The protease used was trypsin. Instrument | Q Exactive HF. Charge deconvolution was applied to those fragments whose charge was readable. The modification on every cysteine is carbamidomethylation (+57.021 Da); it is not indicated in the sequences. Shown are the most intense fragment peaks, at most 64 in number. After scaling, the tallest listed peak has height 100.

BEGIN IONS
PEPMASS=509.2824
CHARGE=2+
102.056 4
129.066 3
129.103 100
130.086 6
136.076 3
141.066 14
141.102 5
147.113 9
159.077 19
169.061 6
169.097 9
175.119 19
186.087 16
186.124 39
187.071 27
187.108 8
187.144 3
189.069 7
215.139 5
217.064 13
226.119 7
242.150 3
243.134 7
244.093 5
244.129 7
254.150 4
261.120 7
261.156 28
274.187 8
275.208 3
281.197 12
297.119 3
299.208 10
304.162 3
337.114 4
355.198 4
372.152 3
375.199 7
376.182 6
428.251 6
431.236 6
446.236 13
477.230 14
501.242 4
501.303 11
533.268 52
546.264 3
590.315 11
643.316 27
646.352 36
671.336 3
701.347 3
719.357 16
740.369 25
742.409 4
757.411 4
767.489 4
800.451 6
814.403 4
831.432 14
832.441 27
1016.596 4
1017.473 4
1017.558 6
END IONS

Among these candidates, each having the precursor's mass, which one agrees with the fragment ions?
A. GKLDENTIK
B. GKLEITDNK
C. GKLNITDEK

B; GKLEITDNK.

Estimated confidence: 99%
Explained peaks:
| m/z | ion |
|---|---|
| 102.056 | immonium E |
| 129.103 | y1-H2O |
| 130.086 | y1-NH3 |
| 147.113 | y1 |
| 169.097 | b2-NH3 |
| 186.124 | b2 |
| 244.129 | y2-NH3 |
| 261.156 | y2 |
| 281.197 | b3-H2O |
| 299.208 | b3 |
| 376.182 | y3 |
| 428.251 | b4 |
| 477.230 | y4 |
| 590.315 | y5 |
| 701.347 | y6-H2O |
| 719.357 | y6 |
| 757.411 | b7 |
| 832.441 | y7 |
| 1017.558 | precursor |